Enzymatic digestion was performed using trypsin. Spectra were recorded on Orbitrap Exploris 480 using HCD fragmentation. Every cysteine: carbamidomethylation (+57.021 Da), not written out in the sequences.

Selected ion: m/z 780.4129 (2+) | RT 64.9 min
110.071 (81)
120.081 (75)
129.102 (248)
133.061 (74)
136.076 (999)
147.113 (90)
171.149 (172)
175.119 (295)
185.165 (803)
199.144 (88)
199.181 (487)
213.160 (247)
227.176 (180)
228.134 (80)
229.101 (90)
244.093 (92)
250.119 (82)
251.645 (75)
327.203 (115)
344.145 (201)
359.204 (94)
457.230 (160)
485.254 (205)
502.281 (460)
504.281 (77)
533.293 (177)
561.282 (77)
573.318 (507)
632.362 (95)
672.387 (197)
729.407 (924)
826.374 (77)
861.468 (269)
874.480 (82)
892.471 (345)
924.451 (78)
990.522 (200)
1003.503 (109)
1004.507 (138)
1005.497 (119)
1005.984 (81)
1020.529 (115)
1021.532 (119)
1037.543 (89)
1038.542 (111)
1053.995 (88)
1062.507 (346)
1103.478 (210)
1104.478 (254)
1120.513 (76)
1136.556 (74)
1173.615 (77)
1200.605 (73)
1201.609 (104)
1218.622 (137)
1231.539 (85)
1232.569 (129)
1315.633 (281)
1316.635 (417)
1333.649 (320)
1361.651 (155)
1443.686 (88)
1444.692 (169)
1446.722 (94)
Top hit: ILDDLETQVSDLAK
Estimated confidence: 99%
Mods: none | Chemical formula: C67H114N16O26 | Mass error: +1.4 ppm | Share of listed intensity explained: 26% | Bond coverage: 8 of 13 | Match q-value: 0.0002 | Stretches of unproven order: L5-E6, T7-Q8, S10-A13
Peak annotations: 147.113 (y1), 533.293 (y5), 632.362 (y6), 861.468 (y8), 1218.622 (y11), 1333.649 (y12), 1446.722 (y13), 227.176 (b2), 457.230 (b4), 129.102 (y1-H2O), 1200.605 (y11-H2O), 1315.633 (y12-H2O), 1316.635 (y12-NH3), 199.181 (a2), 344.145 (int(LDD)), 1201.609 (y11-H2O isotope)
Probable second peptide in the scan: VINYLRDYYDQYGVAPMVR (3+), giving 175.119 (y1), 213.160 (b2), 327.203 (b3), 502.281 (y4), 573.318 (y5), 672.387 (y6), 729.407 (y7), 874.480 (b7), 892.471 (y8), 1020.529 (y9), 1037.543 (b8), 1443.686 (b11)